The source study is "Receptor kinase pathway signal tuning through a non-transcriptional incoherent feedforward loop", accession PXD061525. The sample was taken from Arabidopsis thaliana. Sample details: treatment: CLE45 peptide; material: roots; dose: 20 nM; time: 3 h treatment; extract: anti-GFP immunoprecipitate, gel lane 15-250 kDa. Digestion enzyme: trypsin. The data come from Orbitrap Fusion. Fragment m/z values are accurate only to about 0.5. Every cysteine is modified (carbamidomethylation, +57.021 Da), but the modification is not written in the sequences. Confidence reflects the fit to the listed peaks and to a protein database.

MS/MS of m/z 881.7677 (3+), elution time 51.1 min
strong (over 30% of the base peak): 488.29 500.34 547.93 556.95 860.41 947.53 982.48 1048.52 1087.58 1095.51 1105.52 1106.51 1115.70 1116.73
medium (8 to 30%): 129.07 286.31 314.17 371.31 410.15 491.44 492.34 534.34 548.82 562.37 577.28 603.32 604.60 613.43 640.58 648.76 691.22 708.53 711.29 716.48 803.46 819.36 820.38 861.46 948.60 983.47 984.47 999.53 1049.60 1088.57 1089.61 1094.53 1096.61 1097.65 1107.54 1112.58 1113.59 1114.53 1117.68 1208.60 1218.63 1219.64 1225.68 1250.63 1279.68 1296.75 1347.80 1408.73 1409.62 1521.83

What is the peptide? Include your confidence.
{"QPDHVMQYLLAELGTSGSLDGQQR": "confident, 99%"}

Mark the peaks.
y4+ 488.29
y5+ 603.32
y6+ 716.48
y7+ 803.46
y8+ 860.41
y9+ 947.53
y10+ 1048.52
y11+ 1105.52
y12+ 1218.63
y13+ 1347.80
b5+ 577.28
b8+ 999.53
b8++ 500.34
b9+ 1112.58
b9++ 556.95
b10+ 1225.68
b10++ 613.43
b11+ 1296.75
b11++ 648.76
y11-H2O+ 1087.58
b6-NH3+ 691.22
b7-NH3+ 819.36
b8-NH3+ 982.48
b9-H2O+ 1094.53
b9-NH3+ 1095.51
b10-NH3+ 1208.60
b11-NH3+ 1279.68
b7-NH3+ M+1 820.38
y8+ M+1 861.46
y9+ M+1 948.60
b8-NH3+ M+1 983.47
y10+ M+1 1049.60
b9-NH3+ M+1 1096.61
y11+ M+1 1106.51
b9+ M+1 1113.59
y12+ M+1 1219.64

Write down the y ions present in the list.
y4, y5, y6, y7, y8, y9, y10, y11, y12 and y13.

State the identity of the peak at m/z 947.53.
m/z: 947.53 | Ion: y9+ | Description: the last 9 residues (SGSLDGQQR), charge 1+

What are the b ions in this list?
b5, b8, b9, b10 and b11.